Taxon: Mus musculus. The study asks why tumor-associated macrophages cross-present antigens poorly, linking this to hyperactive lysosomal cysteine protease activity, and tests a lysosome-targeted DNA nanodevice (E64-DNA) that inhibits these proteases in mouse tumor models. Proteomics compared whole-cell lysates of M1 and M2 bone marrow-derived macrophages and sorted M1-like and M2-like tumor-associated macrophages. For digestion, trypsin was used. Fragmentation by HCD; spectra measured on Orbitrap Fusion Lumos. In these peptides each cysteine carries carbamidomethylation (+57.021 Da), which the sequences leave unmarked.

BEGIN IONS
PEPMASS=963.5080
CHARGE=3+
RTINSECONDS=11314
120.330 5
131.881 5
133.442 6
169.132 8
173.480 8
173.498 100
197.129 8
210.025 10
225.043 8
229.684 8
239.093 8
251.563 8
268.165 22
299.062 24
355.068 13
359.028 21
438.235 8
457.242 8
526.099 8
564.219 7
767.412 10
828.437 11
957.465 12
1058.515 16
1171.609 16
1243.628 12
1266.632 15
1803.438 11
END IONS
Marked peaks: 268.165 = internal PVA | 1171.609 = y10 | 1058.515 = y9 | 1266.632 = b13 | 957.465 = y8 | 828.437 = y7 | 438.235 = b5 | 457.242 = y3
Possible sequences:
  GPSPVSLGNQDTLPVAIALTESVNAYFK	0.90
Molecular formula: C130H206N32O42; Calculated mass: 2887.4967 Da; Precursor error: +1.9 ppm; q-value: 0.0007; Source protein: F-BAR domain only protein 2 (Fcho2, Q3UQN2); Residues: 530-557; Measured neutral mass: 2887.502 Da; Stretches of unproven order: G1-V5, S6-L13, P14-A18, S22-A25, Y26-K28